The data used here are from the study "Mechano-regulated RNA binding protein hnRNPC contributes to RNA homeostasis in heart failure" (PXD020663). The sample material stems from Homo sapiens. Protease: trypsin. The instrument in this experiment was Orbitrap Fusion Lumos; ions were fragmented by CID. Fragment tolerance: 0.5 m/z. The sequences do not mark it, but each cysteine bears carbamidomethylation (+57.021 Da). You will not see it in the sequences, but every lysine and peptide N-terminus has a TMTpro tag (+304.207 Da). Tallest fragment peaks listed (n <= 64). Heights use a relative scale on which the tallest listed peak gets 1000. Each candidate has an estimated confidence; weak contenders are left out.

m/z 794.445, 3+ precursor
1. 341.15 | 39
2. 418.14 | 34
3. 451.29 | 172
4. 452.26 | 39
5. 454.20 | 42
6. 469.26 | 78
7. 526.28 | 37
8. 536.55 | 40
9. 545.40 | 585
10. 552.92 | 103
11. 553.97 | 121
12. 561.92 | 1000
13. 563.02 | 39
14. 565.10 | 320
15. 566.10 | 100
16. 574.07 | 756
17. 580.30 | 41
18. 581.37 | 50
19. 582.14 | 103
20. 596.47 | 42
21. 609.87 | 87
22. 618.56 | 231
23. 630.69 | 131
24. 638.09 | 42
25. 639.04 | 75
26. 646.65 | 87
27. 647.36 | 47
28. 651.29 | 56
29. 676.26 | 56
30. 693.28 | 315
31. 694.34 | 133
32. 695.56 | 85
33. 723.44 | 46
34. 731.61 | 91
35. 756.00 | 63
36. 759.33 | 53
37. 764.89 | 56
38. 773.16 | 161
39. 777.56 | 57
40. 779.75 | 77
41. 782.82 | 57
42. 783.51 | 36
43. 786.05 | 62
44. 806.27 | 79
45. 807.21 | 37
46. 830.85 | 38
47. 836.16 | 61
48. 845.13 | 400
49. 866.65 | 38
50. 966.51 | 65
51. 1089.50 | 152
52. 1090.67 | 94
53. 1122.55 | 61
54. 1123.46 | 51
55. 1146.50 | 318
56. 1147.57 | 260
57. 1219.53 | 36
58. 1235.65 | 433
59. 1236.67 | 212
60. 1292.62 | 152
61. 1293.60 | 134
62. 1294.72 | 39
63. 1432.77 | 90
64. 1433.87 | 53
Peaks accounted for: no assignments
Proposed sequence: unassigned